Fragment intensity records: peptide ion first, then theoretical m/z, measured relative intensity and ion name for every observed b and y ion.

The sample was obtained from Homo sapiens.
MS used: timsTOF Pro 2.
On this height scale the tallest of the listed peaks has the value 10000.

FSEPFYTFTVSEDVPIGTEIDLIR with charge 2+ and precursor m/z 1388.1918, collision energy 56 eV
401.29: 9341 <y3+>, 608.27: 10000 <b5+>, 758.44: 6187 <y6+>, 916.51: 7500 <y8+>,
1126.65: 8687 <y10+>, 1340.74: 3816 <y12+>

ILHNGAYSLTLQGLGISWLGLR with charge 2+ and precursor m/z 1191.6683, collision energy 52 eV
345.22: 4333 <y3+>, 364.23: 10000 <b3+>, 458.31: 3167 <y4+>, 478.28: 4167 <b4+>,
535.30: 7417 <b5+>, 606.34: 5332 <b6+>, 644.39: 5669 <y5+>, 731.42: 7334 <y6+>,
769.40: 6084 <b7+>, 844.50: 6831 <y7+>, 856.43: 5415 <b8+>, 901.53: 5415 <y8+>,
969.52: 5752 <b9+>, 1014.61: 3999 <y9+>, 1071.63: 5249 <y10+>, 1183.65: 7417 <b11+>,
1199.69: 4583 <y11+>, 1311.71: 8252 <b12+>, 1312.77: 5083 <y12+>, 1526.91: 2167 <y14+>,
1613.94: 4917 <y15+>

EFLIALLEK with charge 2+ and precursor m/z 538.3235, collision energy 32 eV
276.16: 4097 <y2+>, 277.12: 2739 <b2+>, 389.24: 2399 <y3+>, 390.20: 1677 <b3+>,
502.32: 1061 <y4+>, 503.29: 1550 <b4+>, 573.36: 4077 <y5+>, 686.44: 10000 <y6+>,
799.53: 1359 <y7+>, 800.49: 1381 <b7+>, 946.60: 1592 <y8+>

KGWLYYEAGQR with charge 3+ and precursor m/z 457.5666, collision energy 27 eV
360.20: 7578 <y3+>, 372.20: 1210 <b3+>, 431.24: 3132 <y4+>, 485.29: 6157 <b4+>,
560.28: 5835 <y5+>, 648.35: 10000 <b5+>, 723.34: 7080 <y6+>, 811.41: 1851 <b6+>,
886.41: 1566 <y7+>, 940.46: 1531 <b7+>

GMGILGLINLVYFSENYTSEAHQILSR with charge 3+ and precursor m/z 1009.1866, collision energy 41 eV
246.09: 5488 <b3+>, 359.17: 7847 <b4+>, 375.24: 5415 <y3+>, 472.26: 6665 <b5+>,
529.28: 6943 <b6+>, 616.38: 2153 <y5+>, 642.36: 3057 <b7+>, 755.45: 10000 <b8+>,
817.89: 6250 <y14++>, 869.49: 4375 <b9+>, 891.43: 7085 <y15++>, 982.58: 4167 <b10+>,
1022.49: 5903 <y17++>, 1079.03: 6387 <y18++>, 1081.64: 4514 <b11+>, 1277.65: 5972 <y22++>,
1334.19: 4932 <y23++>

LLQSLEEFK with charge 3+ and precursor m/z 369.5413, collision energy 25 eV
294.18: 5034 <y2+>, 376.69: 10000 <y6++>, 665.35: 6094 <y5+>, 684.39: 3708 <b6+>,
813.44: 2915 <b7+>

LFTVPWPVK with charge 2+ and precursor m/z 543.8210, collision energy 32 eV
246.18: 864 <y2+>, 261.16: 972 <b2+>, 343.23: 3164 <y3+>, 362.21: 1454 <b3+>,
529.31: 1425 <y4+>, 626.37: 10000 <y5+>, 725.43: 1857 <y6+>, 826.48: 5581 <y7+>,
973.55: 1071 <y8+>

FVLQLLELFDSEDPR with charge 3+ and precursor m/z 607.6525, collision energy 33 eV
272.17: 4956 <y2+>, 488.29: 10000 <b4+>, 603.27: 6577 <y5+>, 714.45: 4143 <b6+>,
718.30: 6035 <y6+>, 843.50: 4956 <b7+>, 865.37: 6309 <y7+>, 978.45: 5854 <y8+>,
1333.66: 3604 <y11+>